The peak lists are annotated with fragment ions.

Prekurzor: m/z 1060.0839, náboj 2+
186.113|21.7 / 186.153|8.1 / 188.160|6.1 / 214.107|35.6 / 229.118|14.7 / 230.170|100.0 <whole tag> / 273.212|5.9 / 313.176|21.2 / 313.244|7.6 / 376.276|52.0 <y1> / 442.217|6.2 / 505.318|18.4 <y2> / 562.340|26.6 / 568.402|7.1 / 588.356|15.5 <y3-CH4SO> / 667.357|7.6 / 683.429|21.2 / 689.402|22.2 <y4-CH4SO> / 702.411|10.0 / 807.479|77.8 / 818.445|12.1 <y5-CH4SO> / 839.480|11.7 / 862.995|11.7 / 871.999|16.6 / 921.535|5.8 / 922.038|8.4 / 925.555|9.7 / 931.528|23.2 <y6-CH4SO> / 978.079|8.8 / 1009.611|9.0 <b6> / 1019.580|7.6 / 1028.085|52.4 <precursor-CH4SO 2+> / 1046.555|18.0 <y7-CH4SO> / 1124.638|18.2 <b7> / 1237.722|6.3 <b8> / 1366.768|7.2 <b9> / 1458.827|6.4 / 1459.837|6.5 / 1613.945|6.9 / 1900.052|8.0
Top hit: [+229.1629]-IVEPLK[+100.0160]DIETM[+15.9949]EK[+229.1629]
Estimated probability: 0.85
Other possibilities: none found
PTMs: a TMT 6/10/11-plex tag on the N-terminus, succinylation on K6, oxidation on M11 and a TMT 6/10/11-plex tag on K13; Precursor error: -0.2 ppm; Matched intensity: 48%; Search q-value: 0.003; Organism: Mus musculus; Measured neutral mass: 2118.153 Da; Order taken from the database: I1-K6, T10-M11

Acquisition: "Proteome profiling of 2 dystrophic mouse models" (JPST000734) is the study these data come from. The sample under study is from Mus musculus. Sample conditions: strain: C57BL/6 background; material: tibialis anterior muscle; health: mixed: healthy and Duchenne muscular dystrophy models; time: 80 weeks of age; multiplexed genotypes: wild type, mdx, mdx52 (3 mice each); fraction: IEF fraction 15. Protease: trypsin. These are HCD spectra acquired on Q Exactive.